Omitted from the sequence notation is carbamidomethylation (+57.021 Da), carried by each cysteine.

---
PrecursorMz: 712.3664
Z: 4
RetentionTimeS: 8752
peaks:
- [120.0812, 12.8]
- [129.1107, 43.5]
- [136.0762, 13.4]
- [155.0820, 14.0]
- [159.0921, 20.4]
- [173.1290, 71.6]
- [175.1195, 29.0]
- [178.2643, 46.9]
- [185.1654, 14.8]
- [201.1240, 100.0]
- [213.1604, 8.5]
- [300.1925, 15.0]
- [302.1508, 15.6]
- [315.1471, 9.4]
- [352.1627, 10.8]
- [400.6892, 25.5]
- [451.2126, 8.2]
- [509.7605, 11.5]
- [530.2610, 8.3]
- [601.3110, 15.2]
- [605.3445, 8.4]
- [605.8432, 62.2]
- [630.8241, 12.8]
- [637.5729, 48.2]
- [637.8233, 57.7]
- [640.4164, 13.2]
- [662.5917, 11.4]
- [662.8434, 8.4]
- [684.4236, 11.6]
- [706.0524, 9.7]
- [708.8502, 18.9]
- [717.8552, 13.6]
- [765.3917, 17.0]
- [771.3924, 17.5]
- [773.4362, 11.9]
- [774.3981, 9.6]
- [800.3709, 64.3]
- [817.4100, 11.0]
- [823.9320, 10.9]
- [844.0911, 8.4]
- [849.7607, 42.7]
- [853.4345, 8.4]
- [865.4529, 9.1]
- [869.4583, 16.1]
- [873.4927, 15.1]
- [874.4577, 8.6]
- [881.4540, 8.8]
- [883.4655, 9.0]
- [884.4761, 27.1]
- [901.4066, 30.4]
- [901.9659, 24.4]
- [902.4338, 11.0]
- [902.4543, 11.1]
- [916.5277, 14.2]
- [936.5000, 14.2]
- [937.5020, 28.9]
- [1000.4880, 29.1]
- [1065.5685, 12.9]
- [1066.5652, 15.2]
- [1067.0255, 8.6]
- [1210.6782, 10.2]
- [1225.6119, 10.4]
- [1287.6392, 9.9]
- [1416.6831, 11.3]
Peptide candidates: {"TVVPGFIDTHLHIESSLVTPHEFDR": "99%"}
Mods: none | Formula: C129H196N34O39 | Monoisotopic mass: 2845.4399 Da | Precursor error: -1.2 ppm | Bonds covered: 13 of 24 | Protein: Adenine deaminase 1 (ade1, Q2K5M6) | Protein positions: 66-90
Interpreted peaks:
  175.1195 y1 +R
  352.1627 y5 2+
  800.3709 y6 +P
  400.6892 y6 2+
  451.2126 y7 2+ +T
  1000.4880 y8 +V
  1287.6392 y11 +SSL
  1416.6831 y12 +E
  708.8502 y12 2+
  765.3917 y13 2+ +I
  1067.0255 y18 2+
  1225.6119 y21 2+ +GFI
  817.4100 y21 3+
  849.7607 y22 3+ +P
  637.5729 y22 4+
  201.1240 b2 +TV
  300.1925 b3 +V
  823.9320 b15 2+
  881.4540 y15-H2O 2+
  173.1290 a2
  155.0820 PG internal
  185.1654 LV-CO internal
  213.1604 LV internal
  302.1508 PGF internal
  530.2610 PGFID internal
  120.0812 Imm-F
  637.8233 y22 4+ iso1

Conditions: Organism: Rhizobium etli CFN 42. The sample: strain: CFN42; material: free-living cells; setting: free-living culture; time: 6 h growth; medium: minimal medium with ammonium chloride and succinate. Enzyme: trypsin. MS2 spectra: HCD, acquired on LTQ.